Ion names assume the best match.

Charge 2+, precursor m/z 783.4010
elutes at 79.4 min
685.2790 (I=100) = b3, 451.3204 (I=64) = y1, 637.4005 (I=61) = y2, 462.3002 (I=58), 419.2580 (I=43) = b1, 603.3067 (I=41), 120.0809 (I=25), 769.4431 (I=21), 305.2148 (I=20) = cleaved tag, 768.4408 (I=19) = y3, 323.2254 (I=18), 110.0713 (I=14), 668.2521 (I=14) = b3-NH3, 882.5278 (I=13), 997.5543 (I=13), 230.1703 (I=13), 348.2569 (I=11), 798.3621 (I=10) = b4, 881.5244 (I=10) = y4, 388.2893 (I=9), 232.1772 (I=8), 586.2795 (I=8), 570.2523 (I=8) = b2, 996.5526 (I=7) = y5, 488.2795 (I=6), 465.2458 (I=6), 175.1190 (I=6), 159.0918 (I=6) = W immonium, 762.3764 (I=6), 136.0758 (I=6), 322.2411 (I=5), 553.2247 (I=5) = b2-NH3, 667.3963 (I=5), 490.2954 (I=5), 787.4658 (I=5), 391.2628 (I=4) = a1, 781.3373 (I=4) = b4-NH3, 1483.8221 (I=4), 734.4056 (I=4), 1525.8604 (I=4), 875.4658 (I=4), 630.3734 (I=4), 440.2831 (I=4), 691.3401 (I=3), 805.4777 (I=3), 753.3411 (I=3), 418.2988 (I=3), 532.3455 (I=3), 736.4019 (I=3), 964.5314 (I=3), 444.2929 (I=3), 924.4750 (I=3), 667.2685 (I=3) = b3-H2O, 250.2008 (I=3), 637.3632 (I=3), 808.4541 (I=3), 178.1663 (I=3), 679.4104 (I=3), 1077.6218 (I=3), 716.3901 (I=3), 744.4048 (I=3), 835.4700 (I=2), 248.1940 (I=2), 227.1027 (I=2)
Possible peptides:
1. [+304.2071]-NC[+47.9847]DLMWK[+304.2071] (confidence 90%)
Theoretical neutral mass: 1564.7875 Da | Matched intensity: 50% | Bond coverage: 6 of 6 | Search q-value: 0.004 | Protein match: Dihydropteridine reductase (Qdpr, P11348) | Residues: 100-106 | Species: Rattus norvegicus | Neutral mass: 1564.787 Da | Order taken from the database: none

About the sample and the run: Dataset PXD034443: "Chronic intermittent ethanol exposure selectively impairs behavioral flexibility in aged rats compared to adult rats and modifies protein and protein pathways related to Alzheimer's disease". Species sampled: Rattus norvegicus. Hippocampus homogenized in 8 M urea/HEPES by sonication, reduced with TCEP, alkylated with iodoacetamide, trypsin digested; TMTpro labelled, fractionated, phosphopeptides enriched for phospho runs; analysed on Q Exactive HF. Recorded for this sample: material: hippocampus; time: aged (70 weeks old at start); tmt mix: ethanol gavage and water gavage rats; fraction: 1. The enzyme used for digestion was trypsin. Instrument = Q Exactive HF.